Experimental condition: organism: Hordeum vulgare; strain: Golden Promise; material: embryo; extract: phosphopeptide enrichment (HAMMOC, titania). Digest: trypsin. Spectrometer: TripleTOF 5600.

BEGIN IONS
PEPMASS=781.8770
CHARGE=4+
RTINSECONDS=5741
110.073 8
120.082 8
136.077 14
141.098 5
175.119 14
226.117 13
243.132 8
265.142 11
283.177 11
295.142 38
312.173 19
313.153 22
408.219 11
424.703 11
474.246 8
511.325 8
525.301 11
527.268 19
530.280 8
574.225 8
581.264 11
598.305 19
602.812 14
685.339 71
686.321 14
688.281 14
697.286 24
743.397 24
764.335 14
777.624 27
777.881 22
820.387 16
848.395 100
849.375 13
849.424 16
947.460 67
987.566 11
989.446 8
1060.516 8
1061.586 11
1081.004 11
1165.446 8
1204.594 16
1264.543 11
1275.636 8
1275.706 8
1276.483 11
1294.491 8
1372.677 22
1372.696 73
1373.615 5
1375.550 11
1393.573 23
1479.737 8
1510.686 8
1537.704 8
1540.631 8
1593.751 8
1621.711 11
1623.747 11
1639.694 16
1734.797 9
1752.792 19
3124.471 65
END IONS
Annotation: y(1) +R (175.12); y(2) +H (312.17); y(4) +NT (527.27); y(5) +A (598.31); y(6) +S (685.34); y(7) +Y (848.40); y(7)²⁺ (424.70); y(8) +V (947.46); y(8)²⁺ (474.25); y(11) +GSI (1204.59); y(11)²⁺ (602.81); y(12) +A (1275.64); y(13) +P (1372.70); y(14)²⁺ +I (743.40); b(9) (1294.49); b(10) +V (1393.57); b(10)²⁺ (697.29); b(11) +F (1540.63); b(12) +V (1639.69); b(13) +I (1752.79); b(16)²⁺ +PAG (989.45); b(9)-H2O (1276.48); b(10)-H2O (1375.55); b(10)-H2O²⁺ (688.28); b(12)-H2O (1621.71); b(13)-H2O (1734.80); b(18)-NH3²⁺ (1081.00); precursor-NH3⁴⁺ (777.62); precursor (3124.47); int PAG (226.12); int PAGSIV (525.30); immonium H (110.07); immonium F (120.08); immonium Y (136.08); precursor-NH3⁴⁺ M+1 (777.88)
Candidates: {"ESLC[Glutathione]VREGDVFVIPAGSIVYSANTHR": 0.75}
Precursor neutral mass: 3123.479 Da